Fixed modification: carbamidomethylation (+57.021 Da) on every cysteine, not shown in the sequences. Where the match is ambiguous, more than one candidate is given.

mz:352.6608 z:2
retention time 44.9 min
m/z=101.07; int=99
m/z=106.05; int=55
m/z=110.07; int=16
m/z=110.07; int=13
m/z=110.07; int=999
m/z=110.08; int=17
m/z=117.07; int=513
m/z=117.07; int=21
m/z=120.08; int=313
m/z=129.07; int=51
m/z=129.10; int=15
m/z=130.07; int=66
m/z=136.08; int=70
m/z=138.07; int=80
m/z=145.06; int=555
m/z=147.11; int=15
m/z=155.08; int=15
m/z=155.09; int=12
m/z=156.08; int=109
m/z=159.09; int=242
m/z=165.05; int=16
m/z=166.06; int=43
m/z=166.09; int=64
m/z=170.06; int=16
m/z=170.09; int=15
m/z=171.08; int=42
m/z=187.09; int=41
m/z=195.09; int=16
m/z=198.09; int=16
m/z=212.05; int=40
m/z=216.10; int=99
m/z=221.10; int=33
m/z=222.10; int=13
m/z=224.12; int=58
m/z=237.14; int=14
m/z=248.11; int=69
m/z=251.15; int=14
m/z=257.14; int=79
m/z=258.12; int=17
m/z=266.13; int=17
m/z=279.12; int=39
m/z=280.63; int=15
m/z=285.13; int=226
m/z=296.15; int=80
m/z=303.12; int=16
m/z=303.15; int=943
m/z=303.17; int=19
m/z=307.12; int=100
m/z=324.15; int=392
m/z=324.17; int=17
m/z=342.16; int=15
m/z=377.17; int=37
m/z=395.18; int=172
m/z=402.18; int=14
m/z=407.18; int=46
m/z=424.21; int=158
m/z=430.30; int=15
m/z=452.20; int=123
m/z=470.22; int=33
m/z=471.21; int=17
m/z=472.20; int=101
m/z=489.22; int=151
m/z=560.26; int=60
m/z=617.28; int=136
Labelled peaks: y4+ (489.22); y5+ (560.26); y5++ (280.63); y6+ (617.28); b2+ (145.06); b3+ (216.10); y4-H2O+ (471.21); y4-NH3+ (472.20); b3-H2O+ (198.09); a2+ (117.07)
Best hit: SGAPGCR, 0.80
Precursor neutral mass: 703.307 Da

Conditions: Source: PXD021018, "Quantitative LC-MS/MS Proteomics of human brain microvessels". Organism: Homo sapiens. The sample was digested using trypsin. These are HCD spectra acquired on Q Exactive HF.